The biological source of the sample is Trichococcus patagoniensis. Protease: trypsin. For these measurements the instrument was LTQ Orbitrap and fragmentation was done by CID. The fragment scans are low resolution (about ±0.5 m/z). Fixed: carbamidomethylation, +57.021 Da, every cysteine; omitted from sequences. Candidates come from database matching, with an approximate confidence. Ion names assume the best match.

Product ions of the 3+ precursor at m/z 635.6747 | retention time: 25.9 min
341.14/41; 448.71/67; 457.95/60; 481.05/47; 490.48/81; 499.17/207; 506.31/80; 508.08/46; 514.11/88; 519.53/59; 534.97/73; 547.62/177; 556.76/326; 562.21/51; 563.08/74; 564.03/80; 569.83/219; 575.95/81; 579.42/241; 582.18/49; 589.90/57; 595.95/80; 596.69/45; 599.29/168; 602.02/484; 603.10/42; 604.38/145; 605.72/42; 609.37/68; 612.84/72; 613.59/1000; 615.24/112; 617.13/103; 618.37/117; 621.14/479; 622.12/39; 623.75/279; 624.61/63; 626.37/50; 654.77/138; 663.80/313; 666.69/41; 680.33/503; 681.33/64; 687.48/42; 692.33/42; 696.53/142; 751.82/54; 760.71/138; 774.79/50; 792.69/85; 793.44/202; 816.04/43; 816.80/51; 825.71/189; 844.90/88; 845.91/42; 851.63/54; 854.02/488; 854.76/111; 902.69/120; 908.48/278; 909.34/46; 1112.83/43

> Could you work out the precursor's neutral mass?
With 1.00728 as the proton mass, (m/z − 1.00728) × 3 = 1904.002 Da.

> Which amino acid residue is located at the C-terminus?
Arginine, i.e. R.

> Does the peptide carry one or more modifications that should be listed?
No modification to report.

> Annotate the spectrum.
ion	m/z
b(9)-H2O++	490.48
b(9)++	499.17
b(5)+	514.11
b(10)++	556.76
y(15)+++	569.83
y(10)++	575.95
y(5)+	579.42
a(6)+	599.29
y(16)+++	602.02
b(11)-H2O++	604.38
b(6)-H2O+	609.37
b(11)++	613.59
b(12)-H2O++	654.77
b(12)++	663.80
y(6)+	680.33
y(6)+ isotope	681.33
b(13)++	692.33
y(12)++	696.53
b(15)++	792.69
y(7)+	793.44
y(14)++	825.71
y(15)-H2O++	844.90
y(15)++	854.02
y(16)++	902.69
y(8)+	908.48
y(8)+ isotope	909.34

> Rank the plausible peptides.
TPGEELKNKDITGTVFR, probability 0.99

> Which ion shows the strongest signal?
Peak at m/z 613.59, assigned b(11)++: the first 11 residues (TPGEELKNKDI), charge 2+.

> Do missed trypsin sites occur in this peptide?
The missed-cleavage count is 2, with no cut after K7 and K9.